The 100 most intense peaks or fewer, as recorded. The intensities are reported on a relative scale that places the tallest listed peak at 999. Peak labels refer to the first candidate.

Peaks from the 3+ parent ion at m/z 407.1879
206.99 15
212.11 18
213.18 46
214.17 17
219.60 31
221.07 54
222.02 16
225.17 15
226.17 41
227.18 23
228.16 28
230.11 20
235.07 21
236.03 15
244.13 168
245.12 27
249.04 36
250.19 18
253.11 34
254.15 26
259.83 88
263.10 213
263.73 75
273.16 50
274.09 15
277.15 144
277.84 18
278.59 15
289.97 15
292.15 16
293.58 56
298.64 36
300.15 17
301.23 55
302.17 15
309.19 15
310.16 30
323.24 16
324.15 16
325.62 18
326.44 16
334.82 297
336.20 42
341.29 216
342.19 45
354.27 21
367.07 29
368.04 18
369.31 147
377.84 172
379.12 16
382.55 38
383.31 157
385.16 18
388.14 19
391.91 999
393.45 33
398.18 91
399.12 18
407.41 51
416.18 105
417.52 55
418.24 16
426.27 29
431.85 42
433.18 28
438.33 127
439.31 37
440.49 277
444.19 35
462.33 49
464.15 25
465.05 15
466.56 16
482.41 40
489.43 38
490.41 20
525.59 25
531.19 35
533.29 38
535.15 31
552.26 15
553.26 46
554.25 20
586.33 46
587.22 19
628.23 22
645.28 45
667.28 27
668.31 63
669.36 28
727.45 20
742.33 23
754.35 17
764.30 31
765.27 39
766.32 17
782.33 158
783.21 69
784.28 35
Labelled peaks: y2 +PK (244.13), y3 +P (341.29), y4 +P (438.33), b2 +HY (301.23), b3 +D (416.18), b4 +H (553.26), b5 +D (668.31), b6 +N (782.33), b6²⁺ (391.91), b7²⁺ +P (440.49), b3-H2O (398.18), a2 (273.16), b4²⁺ or y5²⁺ (277.15), b3-H2O isotope (399.12), y4 isotope (439.31), b4 isotope (554.25), b5 isotope (669.36), b6 isotope (783.21)
First choice: HYDHDNPPPK
Assignment confidence: confident
Not ruled out: n/a
Modifications: none; Monoisotopic mass: 1218.5418 Da; Backbone bonds with an ion: 7 of 9; Measured neutral mass: 1218.542 Da; Cleavage: one end was not made by the enzyme

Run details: The sample was prepared from Arabidopsis thaliana. The sample: genotype: DCS6 overexpression (YFP tag); treatment: immunoprecipitation bait DCS6 (YFP tag). Digestion was done with trypsin. Run on Orbitrap Fusion, fragmented with HCD. The fragment scans are low resolution (about ±0.5 m/z).